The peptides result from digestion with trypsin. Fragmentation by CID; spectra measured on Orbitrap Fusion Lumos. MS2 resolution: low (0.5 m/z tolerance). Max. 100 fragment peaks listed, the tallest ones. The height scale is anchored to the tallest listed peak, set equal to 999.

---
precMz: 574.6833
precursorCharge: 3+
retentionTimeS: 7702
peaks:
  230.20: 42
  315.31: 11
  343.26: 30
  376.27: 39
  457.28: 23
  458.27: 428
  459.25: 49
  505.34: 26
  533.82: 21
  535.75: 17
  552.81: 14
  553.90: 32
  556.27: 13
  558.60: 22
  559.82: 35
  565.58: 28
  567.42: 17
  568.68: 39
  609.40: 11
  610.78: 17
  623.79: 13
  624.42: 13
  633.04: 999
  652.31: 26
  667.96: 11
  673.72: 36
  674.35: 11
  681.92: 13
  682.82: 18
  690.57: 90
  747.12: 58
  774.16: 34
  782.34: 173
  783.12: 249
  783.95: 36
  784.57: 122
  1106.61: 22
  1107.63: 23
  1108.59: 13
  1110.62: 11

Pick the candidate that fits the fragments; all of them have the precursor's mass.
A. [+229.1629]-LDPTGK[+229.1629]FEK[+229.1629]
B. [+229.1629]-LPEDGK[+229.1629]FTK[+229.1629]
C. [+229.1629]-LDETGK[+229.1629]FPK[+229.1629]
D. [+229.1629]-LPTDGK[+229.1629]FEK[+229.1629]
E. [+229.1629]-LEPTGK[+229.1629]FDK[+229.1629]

The answer is [+229.1629]-LDPTGK[+229.1629]FEK[+229.1629], option A.

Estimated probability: 99%
Marked peaks: [(343.26, "b(1)"), (376.27, "y(1)"), (458.27, "b(2)"), (459.25, "b(2) iso1"), (533.82, "y(5)^2+"), (568.68, "p-18^3+"), (633.04, "y(7)^2+"), (652.31, "y(3)"), (690.57, "y(8)^2+")]